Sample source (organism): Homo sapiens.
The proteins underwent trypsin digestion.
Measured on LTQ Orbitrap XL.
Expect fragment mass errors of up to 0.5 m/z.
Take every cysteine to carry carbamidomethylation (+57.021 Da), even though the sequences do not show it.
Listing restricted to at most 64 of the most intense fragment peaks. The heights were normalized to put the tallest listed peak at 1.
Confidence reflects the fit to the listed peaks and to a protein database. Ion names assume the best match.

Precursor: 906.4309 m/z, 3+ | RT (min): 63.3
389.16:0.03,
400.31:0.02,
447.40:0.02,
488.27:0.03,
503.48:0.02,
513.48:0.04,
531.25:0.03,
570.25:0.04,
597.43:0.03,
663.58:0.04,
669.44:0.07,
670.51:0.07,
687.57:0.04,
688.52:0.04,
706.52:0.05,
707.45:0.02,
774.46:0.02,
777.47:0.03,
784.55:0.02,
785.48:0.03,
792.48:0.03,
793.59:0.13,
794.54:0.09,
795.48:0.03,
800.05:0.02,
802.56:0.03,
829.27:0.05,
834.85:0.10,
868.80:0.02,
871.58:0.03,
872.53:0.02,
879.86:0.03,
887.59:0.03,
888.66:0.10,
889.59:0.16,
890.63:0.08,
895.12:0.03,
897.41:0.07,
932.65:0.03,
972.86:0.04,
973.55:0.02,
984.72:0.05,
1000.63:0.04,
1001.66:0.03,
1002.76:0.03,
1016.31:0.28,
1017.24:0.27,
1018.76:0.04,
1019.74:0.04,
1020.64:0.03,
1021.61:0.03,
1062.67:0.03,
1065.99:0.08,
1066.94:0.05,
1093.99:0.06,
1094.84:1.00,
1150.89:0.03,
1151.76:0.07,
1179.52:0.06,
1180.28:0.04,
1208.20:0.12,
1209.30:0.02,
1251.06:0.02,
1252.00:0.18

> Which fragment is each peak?
y18^2+ at 1016.31, y19^2+ at 1065.99, y20^2+ at 1093.99, y24^2+ at 1251.06, y24^3+ at 834.85, b6 at 531.25, b9 at 774.46, b7-18 at 570.25

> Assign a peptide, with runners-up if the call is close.
1) SESGGLGVSM(ox)VEYVLSSSPGDSCLRK (prob. 98%)